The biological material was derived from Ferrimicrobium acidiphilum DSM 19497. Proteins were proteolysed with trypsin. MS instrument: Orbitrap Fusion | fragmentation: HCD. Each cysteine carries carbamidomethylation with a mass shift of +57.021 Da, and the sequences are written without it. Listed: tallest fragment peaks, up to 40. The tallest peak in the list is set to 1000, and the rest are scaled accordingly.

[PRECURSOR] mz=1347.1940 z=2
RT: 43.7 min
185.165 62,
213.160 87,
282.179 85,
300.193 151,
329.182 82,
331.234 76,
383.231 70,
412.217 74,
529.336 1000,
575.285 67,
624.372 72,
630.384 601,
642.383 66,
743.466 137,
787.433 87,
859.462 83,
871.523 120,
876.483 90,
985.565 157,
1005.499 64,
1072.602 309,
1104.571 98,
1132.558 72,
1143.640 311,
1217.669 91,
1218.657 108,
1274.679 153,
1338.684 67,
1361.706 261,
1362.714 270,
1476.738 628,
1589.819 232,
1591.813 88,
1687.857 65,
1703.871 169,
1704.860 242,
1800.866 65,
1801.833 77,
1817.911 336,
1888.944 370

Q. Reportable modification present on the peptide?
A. None to report.

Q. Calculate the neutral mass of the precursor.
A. 2692.373 Da, which is the difference m/z − 1.00728 multiplied by 2.

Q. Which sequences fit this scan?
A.
1) VISLQTYANNIDSMASNQITPTAIK 0.99

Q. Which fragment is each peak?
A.
331.234  y3+
529.336  y5+
630.384  y6+
743.466  y7+
871.523  y8+
985.565  y9+
1072.602  y10+
1143.640  y11+
1274.679  y12+
1361.706  y13+
1476.738  y14+
1589.819  y15+
1703.871  y16+
1817.911  y17+
1888.944  y18+
213.160  b2+
300.193  b3+
642.383  b6+
876.483  b8+
1104.571  b10+
1800.866  y17-NH3+
1132.558  y21-NH3++
282.179  b3-H2O+
624.372  b6-H2O+
787.433  b7-H2O+
859.462  b8-NH3+
185.165  a2+
1338.684  prec-NH3++
329.182  int(SLQ)
383.231  int(PTAI)
1362.714  y13+ isotope

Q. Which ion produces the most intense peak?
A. The signal at m/z 529.336 is annotated y5+: the last 5 residues (PTAIK), charge 1+.

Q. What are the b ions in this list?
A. b2, b3, b6, b8 and b10.